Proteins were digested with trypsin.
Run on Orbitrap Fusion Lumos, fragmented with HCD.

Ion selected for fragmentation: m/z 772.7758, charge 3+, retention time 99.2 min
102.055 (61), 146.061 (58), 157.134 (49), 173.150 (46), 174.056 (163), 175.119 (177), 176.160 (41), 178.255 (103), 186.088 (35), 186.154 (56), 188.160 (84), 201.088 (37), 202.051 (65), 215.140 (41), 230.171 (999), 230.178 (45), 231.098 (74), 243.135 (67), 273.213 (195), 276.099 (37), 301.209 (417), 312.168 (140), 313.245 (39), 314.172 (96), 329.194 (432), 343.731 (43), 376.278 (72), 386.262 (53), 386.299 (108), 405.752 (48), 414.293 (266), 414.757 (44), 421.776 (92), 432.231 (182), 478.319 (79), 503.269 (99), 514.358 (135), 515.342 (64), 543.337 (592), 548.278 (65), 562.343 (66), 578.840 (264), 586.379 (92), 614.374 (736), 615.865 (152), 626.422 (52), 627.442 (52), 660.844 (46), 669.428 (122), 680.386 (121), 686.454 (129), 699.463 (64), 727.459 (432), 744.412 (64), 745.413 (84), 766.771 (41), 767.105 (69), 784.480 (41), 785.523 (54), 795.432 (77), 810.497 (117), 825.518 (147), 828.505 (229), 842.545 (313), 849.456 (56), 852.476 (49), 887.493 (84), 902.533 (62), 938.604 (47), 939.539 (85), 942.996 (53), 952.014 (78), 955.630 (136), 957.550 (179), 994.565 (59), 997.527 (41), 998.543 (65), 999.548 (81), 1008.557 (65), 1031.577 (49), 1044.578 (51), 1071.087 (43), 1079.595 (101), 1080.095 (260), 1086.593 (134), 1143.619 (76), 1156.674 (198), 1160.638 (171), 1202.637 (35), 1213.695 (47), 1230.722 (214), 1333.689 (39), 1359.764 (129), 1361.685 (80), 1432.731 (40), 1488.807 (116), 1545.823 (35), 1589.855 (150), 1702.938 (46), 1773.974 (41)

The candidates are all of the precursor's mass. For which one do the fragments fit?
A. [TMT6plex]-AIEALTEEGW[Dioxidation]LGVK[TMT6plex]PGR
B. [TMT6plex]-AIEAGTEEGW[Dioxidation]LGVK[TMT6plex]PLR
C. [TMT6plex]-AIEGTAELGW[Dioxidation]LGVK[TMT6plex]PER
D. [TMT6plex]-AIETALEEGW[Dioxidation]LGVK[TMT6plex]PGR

Choice A ([TMT6plex]-AIEALTEEGW[Dioxidation]LGVK[TMT6plex]PGR).

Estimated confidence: high
Matched peaks: 230.171 whole tag, 614.374 b4, 543.337 b3, 727.459 b5, 329.194 y3, 301.209 b1, 842.545 y6, 414.293 b2, 578.840 y8-NH3++, 828.505 b6, 1230.722 y9, 1156.674 y8-NH3, 273.213 a1, 957.550 b7, 175.119 y1, 615.865 y9++, 1589.855 y12, 825.518 y6-NH3, 312.168 y3-NH3, 955.630 y7, 514.358 internal GVK[TMT6plex], 1086.593 b8, 686.454 y4, 1359.764 y10, 669.428 y4-NH3, 680.386 y10++, 810.497 b6-H2O, 1488.807 y11, 386.299 a2, 314.172 internal IEA, 421.776 y6++, 586.379 a4, 939.539 b7-H2O, 887.493 y14++, 999.548 y16-H2O++, 1361.685 b10, 478.319 y7++, 952.014 y15++, 795.432 y12++, 1143.619 b9, 231.098 internal TE, 767.105 precursor-NH3+++, 243.135 internal IE, 1008.557 y16++, 515.342 a3, 699.463 a5, 102.055 imm. E, 994.565 b14++, 785.523 y5, 627.442 internal LGVK[TMT6plex], 1213.695 y9-NH3, 938.604 y7-NH3, 1702.938 y13, 343.731 y4++, 215.140 internal LT, 1773.974 y14, 766.771 precursor-H2O+++, 1333.689 a10, 201.088 internal EA, 276.099 internal GW[Dioxidation]